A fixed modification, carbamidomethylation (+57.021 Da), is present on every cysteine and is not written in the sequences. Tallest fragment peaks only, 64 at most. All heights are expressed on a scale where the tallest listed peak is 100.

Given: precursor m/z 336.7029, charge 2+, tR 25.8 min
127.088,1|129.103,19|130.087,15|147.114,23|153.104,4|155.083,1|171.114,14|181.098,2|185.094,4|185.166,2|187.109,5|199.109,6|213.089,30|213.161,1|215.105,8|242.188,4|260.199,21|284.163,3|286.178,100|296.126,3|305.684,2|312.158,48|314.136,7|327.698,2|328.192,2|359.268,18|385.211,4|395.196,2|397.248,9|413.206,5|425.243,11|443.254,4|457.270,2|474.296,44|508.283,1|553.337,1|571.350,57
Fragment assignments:
147.114 → y1
260.199 → y2
359.268 → y3
474.296 → y4
571.350 → y5
286.178 → y5++
199.109 → b2
314.136 → b3
413.206 → b4
129.103 → y1-H2O
130.087 → y1-NH3
242.188 → y2-H2O
457.270 → y4-NH3
553.337 → y5-H2O
181.098 → b2-H2O
296.126 → b3-H2O
395.196 → b4-H2O
508.283 → b5-H2O
171.114 → a2
385.211 → a4
327.698 → prec-H2O++
328.192 → prec-NH3++
185.094 → PD-CO internal
185.166 → VL-CO internal
187.109 → DV-CO internal
213.089 → PD internal
213.161 → VL internal
215.105 → DV internal
312.158 → PDV internal
425.243 → PDVL internal
Putative IDs: {"TPDVLK": "confident"}
PTMs: none
Calculated mass: 671.3854 Da
Error: +8.7 ppm
Intensity explained: 95%
Neutral mass: 671.391 Da
Residues whose order the peaks leave open: none

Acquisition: The biological material was derived from Homo sapiens. The digesting enzyme was trypsin. Method used for fragmentation: HCD.